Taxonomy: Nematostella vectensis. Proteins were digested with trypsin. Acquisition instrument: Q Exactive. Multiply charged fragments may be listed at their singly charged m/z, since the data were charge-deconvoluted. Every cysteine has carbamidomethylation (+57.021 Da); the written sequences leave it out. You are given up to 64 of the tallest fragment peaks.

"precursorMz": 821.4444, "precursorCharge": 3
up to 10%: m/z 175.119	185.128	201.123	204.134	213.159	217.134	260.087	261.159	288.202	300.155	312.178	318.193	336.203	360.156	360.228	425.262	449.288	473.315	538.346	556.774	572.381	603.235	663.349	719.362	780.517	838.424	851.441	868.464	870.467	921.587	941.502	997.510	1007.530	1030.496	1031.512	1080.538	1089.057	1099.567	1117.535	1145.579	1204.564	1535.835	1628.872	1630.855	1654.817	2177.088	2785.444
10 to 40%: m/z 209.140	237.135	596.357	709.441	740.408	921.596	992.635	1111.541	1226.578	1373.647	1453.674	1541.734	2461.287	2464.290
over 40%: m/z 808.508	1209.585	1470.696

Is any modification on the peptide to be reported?
None to report.

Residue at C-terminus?
The residue is arginine (R).

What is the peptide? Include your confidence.
HVVLFLVLAPFDNEQSDLLHR 99%

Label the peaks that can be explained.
{"175.119": "y1 +R", "312.178": "y2 +H", "425.262": "y3 +L", "538.346": "y4 +L", "740.408": "y6 +SD", "868.464": "y7 +Q", "997.510": "y8 +E", "1111.541": "y9 +N", "1226.578": "y10 +D", "1373.647": "y11 +F", "1470.696": "y12 +P", "1541.734": "y13 +A", "1654.817": "y14 +L", "1007.530": "y17++ +FLV", "237.135": "b2 +HV", "336.203": "b3 +V", "449.288": "b4 +L", "596.357": "b5 +F", "709.441": "b6 +L", "808.508": "b7 +V", "921.596": "b8 +L", "992.635": "b9 +A", "851.441": "y7-NH3", "1453.674": "y12-NH3", "318.193": "b3-H2O", "209.140": "a2", "780.517": "a7", "185.128": "LA internal", "213.159": "VL internal", "261.159": "LF internal", "360.156": "PFD internal", "360.228": "VLF internal", "473.315": "VLFL internal"}

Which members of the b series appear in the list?
b2, b3, b4, b5, b6, b7, b8 and b9.

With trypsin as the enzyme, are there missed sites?
None were missed.